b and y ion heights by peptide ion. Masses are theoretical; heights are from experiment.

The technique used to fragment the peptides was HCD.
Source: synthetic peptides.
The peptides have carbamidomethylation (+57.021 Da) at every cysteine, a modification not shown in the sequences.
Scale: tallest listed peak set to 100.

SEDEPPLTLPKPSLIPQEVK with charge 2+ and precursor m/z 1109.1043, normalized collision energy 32
* 147.11: 4 [y1+]
* 217.08: 8 [b2+]
* 246.18: 9 [y2+]
* 332.11: 13 [b3+]
* 375.22: 7 [y3+]
* 461.15: 6 [b4+]
* 503.28: 3 [y4+]
* 558.20: 5 [b5+]
* 600.34: 100 [y5+]
* 618.37: 2 [y11++]
* 655.26: 3 [b6+]
* 713.42: 6 [y6+]
* 725.44: 1 [y13++]
* 768.34: 6 [b7+]
* 826.50: 1 [y7+]
* 830.51: 4 [y15++]
* 869.39: 13 [b8+]
* 879.03: 66 [y16++]
* 913.54: 1 [y8+]
* 922.00: 1 [b17++]
* 943.55: 4 [y17++]
* 982.47: 11 [b9+]
* 1001.07: 1 [y18++]
* 1010.59: 18 [y9+]
* 1138.68: 3 [y10+]
* 1235.74: 42 [y11+]
* 1348.82: 10 [y12+]
* 1449.87: 9 [y13+]
* 1504.79: 2 [b14+]
* 1562.95: 2 [y14+]
* 1617.87: 10 [b15+]
* 1660.00: 9 [y15+]
* 1757.06: 4 [y16+]

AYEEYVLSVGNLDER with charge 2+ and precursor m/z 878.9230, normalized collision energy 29
* 175.12: 10 [y1+]
* 235.11: 25 [b2+]
* 304.16: 39 [y2+]
* 364.15: 15 [b3+]
* 419.19: 7 [y3+]
* 493.19: 22 [b4+]
* 532.27: 4 [y4+]
* 646.32: 9 [y5+]
* 656.26: 16 [b5+]
* 703.34: 78 [y6+]
* 755.32: 12 [b6+]
* 802.41: 33 [y7+]
* 868.41: 3 [b7+]
* 889.44: 95 [y8+]
* 955.44: 1 [b8+]
* 1002.52: 100 [y9+]
* 1101.59: 49 [y10+]
* 1264.65: 24 [y11+]
* 1393.70: 12 [y12+]
* 1522.74: 6 [y13+]

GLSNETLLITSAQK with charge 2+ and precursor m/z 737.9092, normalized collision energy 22
* 147.11: 12 [y1+]
* 171.11: 15 [b2+]
* 258.14: 14 [b3+]
* 275.17: 8 [y2+]
* 346.21: 14 [y3+]
* 372.19: 8 [b4+]
* 433.24: 45 [y4+]
* 501.23: 28 [b5+]
* 534.29: 96 [y5+]
* 552.32: 2 [y10++]
* 602.28: 15 [b6+]
* 609.34: 10 [y11++]
* 647.37: 84 [y6+]
* 652.86: 31 [y12++]
* 715.36: 25 [b7+]
* 760.46: 100 [y7+]
* 828.45: 28 [b8+]
* 873.54: 54 [y8+]
* 941.53: 32 [b9+]
* 974.59: 84 [y9+]
* 1042.58: 15 [b10+]
* 1103.63: 31 [y10+]
* 1129.61: 2 [b11+]
* 1200.65: 5 [b12+]
* 1217.67: 21 [y11+]
* 1304.71: 21 [y12+]
* 1328.71: 6 [b13+]

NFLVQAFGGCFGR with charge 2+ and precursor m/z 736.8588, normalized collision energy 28
* 175.12: 2 [y1+]
* 232.14: 5 [y2+]
* 262.12: 50 [b2+]
* 375.20: 100 [b3+]
* 379.21: 4 [y3+]
* 400.68: 1 [y7++]
* 474.27: 16 [b4+]
* 500.23: 3 [y9++]
* 539.24: 3 [y4+]
* 549.76: 1 [y10++]
* 596.26: 9 [y5+]
* 602.33: 3 [b5+]
* 606.30: 2 [y11++]
* 653.28: 36 [y6+]
* 673.37: 8 [b6+]
* 679.84: 1 [y12++]
* 800.35: 40 [y7+]
* 820.44: 2 [b7+]
* 871.39: 40 [y8+]
* 877.46: 1 [b8+]
* 934.48: 1 [b9+]
* 999.45: 64 [y9+]
* 1094.51: 1 [b10+]
* 1098.51: 38 [y10+]
* 1211.60: 14 [y11+]

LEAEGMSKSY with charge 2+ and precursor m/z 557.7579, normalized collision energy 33
* 182.08: 17 [y1+]
* 243.13: 100 [b2+]
* 269.11: 13 [y2+]
* 314.17: 23 [b3+]
* 397.21: 23 [y3+]
* 436.69: 1 [y8++]
* 443.21: 3 [b4+]
* 467.22: 1 [b9++]
* 484.24: 30 [y4+]
* 615.28: 8 [y5+]
* 631.28: 1 [b6+]
* 672.30: 43 [y6+]
* 718.31: 1 [b7+]
* 801.34: 17 [y7+]
* 846.40: 1 [b8+]
* 872.38: 57 [y8+]
* 933.43: 3 [b9+]
* 1001.42: 14 [y9+]

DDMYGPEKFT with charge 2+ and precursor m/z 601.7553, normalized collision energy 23
* 120.07: 34 [y1+]
* 231.06: 20 [b2+]
* 267.13: 19 [y2+]
* 362.10: 71 [b3+]
* 395.23: 11 [y3+]
* 421.21: 8 [y7++]
* 468.69: 5 [b8++]
* 486.73: 17 [y8++]
* 524.27: 1 [y4+]
* 525.16: 21 [b4+]
* 542.23: 5 [b9++]
* 582.19: 14 [b5+]
* 621.32: 36 [y5+]
* 678.35: 100 [y6+]
* 808.28: 7 [b7+]
* 841.41: 49 [y7+]
* 936.38: 17 [b8+]
* 972.45: 6 [y8+]
* 1083.45: 26 [b9+]

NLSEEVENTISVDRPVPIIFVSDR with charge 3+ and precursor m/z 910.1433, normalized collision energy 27
* 175.12: 7 [y1+]
* 228.13: 29 [b2+]
* 315.17: 7 [b3+]
* 573.25: 8 [b5+]
* 649.88: 10 [y11++]
* 800.45: 10 [y14++]
* 856.99: 6 [y15++]
* 907.51: 6 [y16++]
* 964.53: 24 [y17++]
* 1029.05: 36 [y18++]
* 1078.59: 44 [y19++]
* 1143.11: 30 [y20++]
* 1207.63: 36 [y21++]
* 1251.15: 100 [y22++]

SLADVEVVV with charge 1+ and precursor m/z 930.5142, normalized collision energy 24
* 387.19: 11 [b4+]
* 486.26: 17 [b5+]
* 615.30: 49 [b6+]
* 714.37: 100 [b7+]
* 813.44: 61 [b8+]

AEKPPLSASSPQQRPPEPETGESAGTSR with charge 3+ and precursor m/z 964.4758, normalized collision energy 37
* 175.12: 18 [y1+]
* 201.09: 3 [b2+]
* 262.15: 4 [b5++]
* 262.15: 4 [y2+]
* 329.18: 3 [b3+]
* 420.22: 4 [y4+]
* 426.23: 12 [b4+]
* 491.26: 4 [y5+]
* 546.25: 4 [y11++]
* 578.29: 21 [y6+]
* 707.83: 15 [y14++]
* 764.35: 6 [y8+]
* 785.88: 7 [y15++]
* 849.91: 8 [y16++]
* 865.40: 24 [y9+]
* 962.46: 60 [y18++]
* 994.44: 5 [y10+]
* 1005.98: 29 [y19++]
* 1049.49: 45 [y20++]
* 1085.01: 39 [y21++]
* 1091.50: 50 [y11+]
* 1128.53: 95 [y22++]
* 1185.07: 38 [y23++]
* 1220.54: 4 [y12+]
* 1233.60: 100 [y24++]
* 1265.11: 5 [b25++]
* 1282.12: 79 [y25++]
* 1414.64: 38 [y14+]